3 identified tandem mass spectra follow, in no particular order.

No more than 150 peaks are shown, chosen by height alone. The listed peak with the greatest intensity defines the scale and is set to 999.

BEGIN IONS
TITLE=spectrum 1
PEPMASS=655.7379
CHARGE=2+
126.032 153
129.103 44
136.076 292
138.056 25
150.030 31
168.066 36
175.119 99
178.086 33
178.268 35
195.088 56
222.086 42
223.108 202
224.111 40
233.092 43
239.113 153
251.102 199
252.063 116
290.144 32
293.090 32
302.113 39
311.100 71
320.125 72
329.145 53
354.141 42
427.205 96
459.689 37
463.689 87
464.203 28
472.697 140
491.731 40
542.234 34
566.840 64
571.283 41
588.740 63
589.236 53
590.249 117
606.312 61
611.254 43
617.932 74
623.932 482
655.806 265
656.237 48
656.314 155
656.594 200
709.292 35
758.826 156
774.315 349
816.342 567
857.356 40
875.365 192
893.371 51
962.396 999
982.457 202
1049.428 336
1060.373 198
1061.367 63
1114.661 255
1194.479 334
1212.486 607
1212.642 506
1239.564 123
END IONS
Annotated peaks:
175.119	y1
290.144	y2
427.205	y3
542.234	y4
1060.373	y8
251.102	b2
611.254	y5-H3PO4
774.315	y6-H3PO4
875.365	y7-H3PO4
962.396	y8-H3PO4
1049.428	y9-H3PO4
233.092	b2-H2O
320.125	b3-H2O
223.108	a2
136.076	Imm-Y
224.111	a2 isotope
Match: YSSTYS[Phospho]DHDR
Posterior probability: 0.99
Could also be: none in contention

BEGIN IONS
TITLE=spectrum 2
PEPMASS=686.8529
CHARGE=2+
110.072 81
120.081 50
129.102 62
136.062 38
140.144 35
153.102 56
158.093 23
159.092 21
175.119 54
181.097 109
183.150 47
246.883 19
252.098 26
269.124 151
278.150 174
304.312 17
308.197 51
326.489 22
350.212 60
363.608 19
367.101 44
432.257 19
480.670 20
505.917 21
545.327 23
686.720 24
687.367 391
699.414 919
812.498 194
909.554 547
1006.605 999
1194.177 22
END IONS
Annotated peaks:
175.119	y1
432.257	y4
699.414	y7
350.212	y7 2+
812.498	y8
909.554	y9
1006.605	y10
367.101	b3
545.327	y11-H3PO4 2+
269.124	b3-H3PO4
158.093	a2
308.197	int PPI
Match: NAT[Phospho]PPIPGLGLSR
Posterior probability: 0.99
Could also be: none in contention

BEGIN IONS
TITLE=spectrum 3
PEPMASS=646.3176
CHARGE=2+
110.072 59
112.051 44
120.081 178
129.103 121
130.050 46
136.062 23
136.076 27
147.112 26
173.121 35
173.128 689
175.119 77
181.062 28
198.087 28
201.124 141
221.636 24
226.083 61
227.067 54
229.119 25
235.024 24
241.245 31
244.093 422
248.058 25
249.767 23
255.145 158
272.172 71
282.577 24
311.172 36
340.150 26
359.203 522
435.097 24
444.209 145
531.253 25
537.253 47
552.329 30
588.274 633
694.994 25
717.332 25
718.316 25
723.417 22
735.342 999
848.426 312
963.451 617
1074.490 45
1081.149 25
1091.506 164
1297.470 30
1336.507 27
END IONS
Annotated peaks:
175.119	y1
272.172	y2
359.203	y3
531.253	y5
588.274	y6
735.342	y7
848.426	y8
963.451	y9
1091.506	y10
201.124	b2
444.209	b4
255.145	y2-NH3
717.332	y7-H2O
718.316	y7-NH3
1074.490	y10-NH3
537.253	y10-H2O 2+
311.172	b3-H2O
173.128	a2
229.119	int DI
244.093	int QD
120.081	Imm-F
Match: SIQDIFGGDSPR
Posterior probability: 0.99
Could also be: none in contention

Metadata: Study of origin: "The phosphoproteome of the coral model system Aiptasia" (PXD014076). Sample source (organism): Exaiptasia diaphana. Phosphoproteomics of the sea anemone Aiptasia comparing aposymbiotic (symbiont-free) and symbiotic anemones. Urea lysis, FASP trypsin/Lys-C digestion, high pH reversed-phase fractionation, TiO2 phosphopeptide enrichment, nanoLC on C18 with Q Exactive HF (DDA) or Orbitrap Fusion Lumos (DIA). Protein cleavage by trypsin. Charge deconvolution was applied to those fragments whose charge was readable.